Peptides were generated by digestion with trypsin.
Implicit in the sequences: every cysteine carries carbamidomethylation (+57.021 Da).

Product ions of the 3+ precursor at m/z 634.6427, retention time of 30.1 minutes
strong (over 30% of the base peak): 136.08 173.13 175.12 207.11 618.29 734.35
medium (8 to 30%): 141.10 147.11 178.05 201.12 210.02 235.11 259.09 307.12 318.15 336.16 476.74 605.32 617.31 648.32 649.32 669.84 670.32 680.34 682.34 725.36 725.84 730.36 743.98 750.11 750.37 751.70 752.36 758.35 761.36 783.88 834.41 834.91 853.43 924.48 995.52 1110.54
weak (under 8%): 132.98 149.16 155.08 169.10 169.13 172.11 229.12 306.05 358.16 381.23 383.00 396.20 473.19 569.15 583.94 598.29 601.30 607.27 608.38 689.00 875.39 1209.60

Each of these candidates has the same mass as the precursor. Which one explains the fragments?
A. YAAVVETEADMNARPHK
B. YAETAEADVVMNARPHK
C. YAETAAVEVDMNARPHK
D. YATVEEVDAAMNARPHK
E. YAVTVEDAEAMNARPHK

The answer is YATVEEVDAAMNARPHK, option D.

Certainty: 99%
Peaks accounted for: [(136.08, "imm Y"), (147.11, "y_1"), (173.13, "internal TV-CO"), (201.12, "internal TV"), (207.11, "a_2"), (229.12, "internal VE"), (235.11, "b_2"), (259.09, "internal EE"), (318.15, "b_3-H2O"), (336.16, "b_3"), (381.23, "y_3"), (473.19, "internal EEVD"), (605.32, "y_11++"), (669.84, "y_12++"), (725.36, "y_13-H2O++"), (725.84, "y_13-NH3++"), (734.35, "y_13++"), (761.36, "b_14++"), (783.88, "y_14++"), (834.41, "y_15++"), (834.91, "y_15++ M+1"), (853.43, "y_7"), (924.48, "y_8"), (995.52, "y_9"), (1110.54, "y_10"), (1209.60, "y_11")]